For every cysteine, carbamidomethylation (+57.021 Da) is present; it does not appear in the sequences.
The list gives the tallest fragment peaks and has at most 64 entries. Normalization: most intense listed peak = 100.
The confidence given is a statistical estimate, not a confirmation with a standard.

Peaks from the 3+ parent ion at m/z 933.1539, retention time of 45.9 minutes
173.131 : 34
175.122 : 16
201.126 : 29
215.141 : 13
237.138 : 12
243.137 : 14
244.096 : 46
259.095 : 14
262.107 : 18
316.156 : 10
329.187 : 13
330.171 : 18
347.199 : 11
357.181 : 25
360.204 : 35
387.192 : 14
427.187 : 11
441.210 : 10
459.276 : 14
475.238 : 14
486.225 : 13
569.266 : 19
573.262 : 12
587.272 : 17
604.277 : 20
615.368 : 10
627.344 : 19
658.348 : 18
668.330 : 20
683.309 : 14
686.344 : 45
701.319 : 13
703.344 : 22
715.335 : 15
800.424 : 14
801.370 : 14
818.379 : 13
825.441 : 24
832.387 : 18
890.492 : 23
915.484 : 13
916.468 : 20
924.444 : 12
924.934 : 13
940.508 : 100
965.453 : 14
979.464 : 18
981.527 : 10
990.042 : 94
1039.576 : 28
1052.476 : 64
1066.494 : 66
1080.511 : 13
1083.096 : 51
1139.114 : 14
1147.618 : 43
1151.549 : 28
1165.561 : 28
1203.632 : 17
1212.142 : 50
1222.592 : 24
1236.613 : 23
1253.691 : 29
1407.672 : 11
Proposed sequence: SSSIEESVVGNEVQVGPYAHLRPQSK 90%
Mods: none
Precursor error: +12.7 ppm
Source protein: Bifunctional protein GlmU (glmU, A0A1D2LGS4)
Taxon: Brochothrix thermosphacta
Neutral mass: 2796.440 Da
Order taken from the database: G10-V15, G16-L21, R22-K26
Fragment assignments:
b3-H2O 244.096
b3 262.107
ESV internal 316.156
SIE internal 330.171
b4-H2O 357.181
b5-H2O 486.225
y5 615.368
b8-H2O 801.370
y17 2+ 940.508
y18-NH3 2+ 981.527
y18 2+ 990.042
y19 2+ 1039.576
y20 2+ 1083.096
y21-NH3 2+ 1139.114
y21 2+ 1147.618
y22-NH3 2+ 1203.632
y22 2+ 1212.142
y11 1253.691

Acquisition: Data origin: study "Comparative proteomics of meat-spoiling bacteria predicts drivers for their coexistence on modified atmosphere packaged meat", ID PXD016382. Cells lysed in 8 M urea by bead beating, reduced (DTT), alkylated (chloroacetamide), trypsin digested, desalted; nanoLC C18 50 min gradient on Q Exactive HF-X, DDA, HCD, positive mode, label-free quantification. Sample conditions: material: bacterial cells; medium: meat simulation medium; time: exponential growth phase. Peptides were produced with trypsin as the protease. For these measurements the instrument was Q Exactive HF-X and fragmentation was done by HCD.